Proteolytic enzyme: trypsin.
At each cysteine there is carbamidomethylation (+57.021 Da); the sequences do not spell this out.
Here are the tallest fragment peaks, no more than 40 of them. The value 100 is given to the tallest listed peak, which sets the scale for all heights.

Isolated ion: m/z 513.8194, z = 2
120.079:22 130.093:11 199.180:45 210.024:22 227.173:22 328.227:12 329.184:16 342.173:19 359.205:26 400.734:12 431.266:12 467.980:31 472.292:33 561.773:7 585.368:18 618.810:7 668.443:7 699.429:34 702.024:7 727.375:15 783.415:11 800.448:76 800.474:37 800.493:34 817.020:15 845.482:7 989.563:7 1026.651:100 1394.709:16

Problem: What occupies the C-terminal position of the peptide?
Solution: R = arginine.

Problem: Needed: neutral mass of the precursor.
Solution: Multiplying (m/z − 1.00728) by 2 gives a neutral mass of 1025.624 Da.

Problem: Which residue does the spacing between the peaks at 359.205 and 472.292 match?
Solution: It works out to 113.087, which fits leucine or isoleucine (L/I) (residue mass 113.084).

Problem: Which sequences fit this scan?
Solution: IITNILPSR
Estimated confidence: 0.99

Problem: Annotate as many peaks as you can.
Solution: y3 359.205; y4 472.292; y5 585.368; y6 699.429; y7 800.474; y7++ 400.734; b2 227.173; b3 328.227; b6 668.443; y3-NH3 342.173; a2 199.180; int ITN 329.184

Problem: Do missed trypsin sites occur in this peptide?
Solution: There are none.